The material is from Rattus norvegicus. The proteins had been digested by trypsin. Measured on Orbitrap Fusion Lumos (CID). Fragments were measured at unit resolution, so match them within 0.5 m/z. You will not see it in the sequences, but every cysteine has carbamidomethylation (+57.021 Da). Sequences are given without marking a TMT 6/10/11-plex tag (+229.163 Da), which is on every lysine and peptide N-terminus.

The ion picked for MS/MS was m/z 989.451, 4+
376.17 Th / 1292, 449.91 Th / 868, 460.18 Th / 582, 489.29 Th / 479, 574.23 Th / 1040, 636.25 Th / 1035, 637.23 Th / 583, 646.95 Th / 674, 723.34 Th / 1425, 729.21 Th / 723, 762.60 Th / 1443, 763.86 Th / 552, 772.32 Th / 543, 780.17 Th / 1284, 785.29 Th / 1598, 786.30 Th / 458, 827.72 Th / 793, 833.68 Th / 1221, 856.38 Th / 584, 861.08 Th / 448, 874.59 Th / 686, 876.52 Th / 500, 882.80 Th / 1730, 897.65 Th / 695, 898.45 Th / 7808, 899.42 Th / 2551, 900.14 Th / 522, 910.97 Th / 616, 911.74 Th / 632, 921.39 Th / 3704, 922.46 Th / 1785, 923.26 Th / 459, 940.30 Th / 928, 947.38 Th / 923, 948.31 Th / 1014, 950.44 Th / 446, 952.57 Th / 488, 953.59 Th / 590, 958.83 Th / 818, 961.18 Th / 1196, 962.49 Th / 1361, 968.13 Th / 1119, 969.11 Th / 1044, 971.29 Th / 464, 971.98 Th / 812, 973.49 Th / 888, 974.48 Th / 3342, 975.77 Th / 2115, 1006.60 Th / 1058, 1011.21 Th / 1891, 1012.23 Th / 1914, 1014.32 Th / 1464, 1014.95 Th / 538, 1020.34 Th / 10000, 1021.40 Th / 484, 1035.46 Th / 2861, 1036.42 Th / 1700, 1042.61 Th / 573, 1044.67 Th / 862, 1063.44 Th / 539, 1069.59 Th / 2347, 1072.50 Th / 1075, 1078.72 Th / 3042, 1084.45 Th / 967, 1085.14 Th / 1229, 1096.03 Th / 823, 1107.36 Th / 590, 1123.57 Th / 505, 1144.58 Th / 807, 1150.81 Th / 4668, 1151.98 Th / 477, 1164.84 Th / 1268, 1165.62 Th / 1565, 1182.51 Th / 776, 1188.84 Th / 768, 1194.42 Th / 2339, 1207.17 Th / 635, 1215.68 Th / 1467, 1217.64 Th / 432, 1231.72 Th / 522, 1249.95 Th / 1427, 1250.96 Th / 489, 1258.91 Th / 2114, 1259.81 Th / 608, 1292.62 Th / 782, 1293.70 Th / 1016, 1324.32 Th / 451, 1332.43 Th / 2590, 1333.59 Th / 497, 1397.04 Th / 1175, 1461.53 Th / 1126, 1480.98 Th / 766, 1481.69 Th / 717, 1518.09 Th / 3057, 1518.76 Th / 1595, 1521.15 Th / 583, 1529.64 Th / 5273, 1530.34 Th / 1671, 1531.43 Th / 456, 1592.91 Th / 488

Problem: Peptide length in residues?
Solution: Its length is 32 residues.

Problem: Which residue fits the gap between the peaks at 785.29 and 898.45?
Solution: The residue matching the gap of 113.16 is leucine or isoleucine (L/I), residue mass 113.08.

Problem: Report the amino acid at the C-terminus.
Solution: Y, tyrosine.

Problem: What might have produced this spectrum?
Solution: DDNPNLPPFQRPEAEAM[Oxidation]CTSFQENPTSFLGHY
P(correct): 99%

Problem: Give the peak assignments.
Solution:
* 376.17 = y3
* 460.18 = b2
* 489.29 = y4
* 574.23 = b3
* 636.25 = y5
* 646.95 = y11^2+
* 723.34 = y6
* 762.60 = b11^2+
* 763.86 = y13^2+
* 785.29 = b5
* 786.30 = b5 iso1
* 898.45 = b6
* 899.42 = b6 iso1
* 910.97 = b14^2+
* 921.39 = y8
* 922.46 = y8 iso1
* 968.13 = y16^2+
* 975.77 = b15^2+
* 1011.21 = b16^2+
* 1035.46 = y9
* 1036.42 = y9 iso1
* 1084.45 = b17^2+
* 1164.84 = b18^2+
* 1258.91 = b20^2+ or b31^3+
* 1292.62 = y11
* 1332.43 = b21^2+
* 1518.09 = b24^2+
* 1529.64 = y26^2+

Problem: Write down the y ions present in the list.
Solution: y3, y4, y5, y6, y8, y9, y11, y13, y16 and y26.

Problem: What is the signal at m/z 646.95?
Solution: Assignment for m/z 646.95: y11^2+, i.e. the last 11 residues (QENPTSFLGHY), charge 2+.

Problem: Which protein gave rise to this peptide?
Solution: Albumin (Alb, P02770), residues 131 to 162.

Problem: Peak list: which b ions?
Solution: b2, b3, b5, b6, b11, b14, b15, b16, b17, b18, b21 and b24.